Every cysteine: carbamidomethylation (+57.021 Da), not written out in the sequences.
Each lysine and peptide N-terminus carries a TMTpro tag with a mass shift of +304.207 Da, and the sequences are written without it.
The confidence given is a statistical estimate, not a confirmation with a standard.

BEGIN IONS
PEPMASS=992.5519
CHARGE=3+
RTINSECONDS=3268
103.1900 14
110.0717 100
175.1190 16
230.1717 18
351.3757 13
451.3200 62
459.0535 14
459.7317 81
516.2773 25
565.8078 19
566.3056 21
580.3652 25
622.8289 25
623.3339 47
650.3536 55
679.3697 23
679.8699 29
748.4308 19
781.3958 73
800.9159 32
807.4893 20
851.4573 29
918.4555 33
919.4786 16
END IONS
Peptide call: VMDMHLVNIQDVVLQENLEK
ID confidence: firm, 99%
Modifications: only the fixed ones
Chemical formula: C118[13C]14H221N29[15N]4O39S2
Monoisotopic mass: 2974.6117 Da
Mass error: +7.4 ppm
Share of listed intensity explained: 77%
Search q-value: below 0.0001
Protein: TBC1 domain family member 5 (Tbc1d5, Q80XQ2)
Protein positions: 636-655
Taxon: Mus musculus
Precursor neutral mass: 2974.634 Da
Residues the ladder does not order: V1-D3, Q10-D11, V12-E16, N17-L18
Assigned peaks: y1 = 451.3200, y2 = 580.3652, y4 = 807.4893, b3 = 650.3536, b4 = 781.3958, b5 = 918.4555, b5^2 = 459.7317, b6^2 = 516.2773, b7^2 = 565.8078, b8^2 = 622.8289, b9^2 = 679.3697, b11^2 = 800.9159, Imm-H = 110.0717, b7^2+i = 566.3056, b9^2+i = 679.8699

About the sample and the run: The analysed material came from Mus musculus. Conditions of this sample: material: medial prefrontal cortex. The protease here was trypsin. Spectra were acquired on Orbitrap Fusion Lumos.